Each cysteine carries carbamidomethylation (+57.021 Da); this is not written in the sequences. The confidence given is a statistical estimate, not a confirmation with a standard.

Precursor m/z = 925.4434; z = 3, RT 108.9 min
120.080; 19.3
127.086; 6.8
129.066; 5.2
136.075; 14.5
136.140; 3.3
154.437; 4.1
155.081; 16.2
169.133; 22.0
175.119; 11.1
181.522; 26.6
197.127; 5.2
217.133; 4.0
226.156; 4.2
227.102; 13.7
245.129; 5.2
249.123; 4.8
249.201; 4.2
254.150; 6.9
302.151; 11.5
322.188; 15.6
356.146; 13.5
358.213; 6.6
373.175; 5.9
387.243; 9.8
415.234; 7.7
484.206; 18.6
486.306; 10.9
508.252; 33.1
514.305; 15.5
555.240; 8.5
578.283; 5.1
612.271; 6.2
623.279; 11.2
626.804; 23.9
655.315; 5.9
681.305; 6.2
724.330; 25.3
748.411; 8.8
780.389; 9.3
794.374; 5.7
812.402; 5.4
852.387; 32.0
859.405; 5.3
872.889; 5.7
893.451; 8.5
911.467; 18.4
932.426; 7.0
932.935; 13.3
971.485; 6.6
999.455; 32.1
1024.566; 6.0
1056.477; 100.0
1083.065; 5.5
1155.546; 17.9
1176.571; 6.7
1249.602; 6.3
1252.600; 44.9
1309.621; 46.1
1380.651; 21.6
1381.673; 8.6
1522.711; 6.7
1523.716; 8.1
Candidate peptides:
1. GPFLVSFYPEEQAGPVGFQTDGEFR | 99%
Explained intensity: 83%; Cleavages seen: 18 of 24; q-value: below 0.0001; From protein: diacylglycerol kinase (ATP) (TGME49_259830, A0A125YS22); Protein positions: 575-599; Precursor neutral mass: 2773.308 Da; Residues whose order the peaks leave open: G1-P2, S6-F7, P9-Q12, G22-E23
Fragment assignments: 175.119 (y1); 322.188 (y2); 508.252 (y4); 623.279 (y5); 724.330 (y6); 852.387 (y7); 999.455 (y8); 1056.477 (y9); 1155.546 (y10); 1252.600 (y11); 626.804 (y11 2+); 1309.621 (y12); 655.315 (y12 2+); 1380.651 (y13); 932.426 (y17 2+); 155.081 (b2); 302.151 (b3); 415.234 (b4); 514.305 (b5); 748.411 (b7); 911.467 (b8); 1522.711 (b14); 893.451 (b8-H2O); 127.086 (a2); 387.243 (a4); 486.306 (a5); 129.066 (AG internal); 169.133 (PV-CO internal); 197.127 (PV internal); 217.133 (PF-CO internal); 227.102 (PE internal); 245.129 (PF internal); 254.150 (GPV internal); 356.146 (PEE internal); 358.213 (PFL internal); 484.206 (PEEQ internal); 555.240 (PEEQA internal); 120.080 (immonium F); 136.075 (immonium Y); 932.935 (y17 2+ isotope); 1523.716 (b14 isotope)

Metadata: The sample comes from Toxoplasma gondii ME49. Sample details: strain: ME49; extract: in-gel tryptic digest. The protein sample was treated with trypsin for digestion. Instrument used: Orbitrap Eclipse.